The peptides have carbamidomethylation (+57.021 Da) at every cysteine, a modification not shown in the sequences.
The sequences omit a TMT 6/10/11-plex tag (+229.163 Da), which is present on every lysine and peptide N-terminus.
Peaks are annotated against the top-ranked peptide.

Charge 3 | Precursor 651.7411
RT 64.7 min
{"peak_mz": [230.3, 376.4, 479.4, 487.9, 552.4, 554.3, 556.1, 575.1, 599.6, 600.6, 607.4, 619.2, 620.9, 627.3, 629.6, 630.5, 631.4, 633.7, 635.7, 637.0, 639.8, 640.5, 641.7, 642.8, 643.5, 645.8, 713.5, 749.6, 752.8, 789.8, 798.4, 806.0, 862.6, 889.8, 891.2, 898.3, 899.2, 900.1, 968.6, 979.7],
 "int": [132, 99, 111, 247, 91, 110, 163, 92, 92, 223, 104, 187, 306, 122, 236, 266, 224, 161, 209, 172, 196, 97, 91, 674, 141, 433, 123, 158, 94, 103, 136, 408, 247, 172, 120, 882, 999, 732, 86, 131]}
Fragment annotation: 376.4 (y1 +K) | 487.9 (y4++ +QIK) | 552.4 (y5++ +E) | 620.9 (y6++ +H) | 749.6 (y8++ +QE) | 806.0 (y9++ +L) | 713.5 (b4) | 979.7 (b6 +HE) | 554.3 (b7++ +Q) | 789.8 (b9++ +IK) | 645.8 (prec-H2O+++)
Likeliest peptide: ILQEHEQIKK
Chance of being right: 0.99
Other possibilities: -
Modifications: only the fixed ones; Chemical formula: C80[13C]12H156N19[15N]3O23; Matched intensity: 24%; Cleavages seen: 7 of 9; Source protein: Eukaryotic translation initiation factor 3 subunit A (EIF3A, Q14152); Residues: 624-633; Residues the ladder does not order: Q3-E4, I8-K9

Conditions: Sample origin: Homo sapiens. Digestion enzyme: trypsin. Fragmentation was carried out by CID, with Orbitrap Fusion Lumos as the instrument. Fragment masses are of low resolution, good to about 0.5 m/z.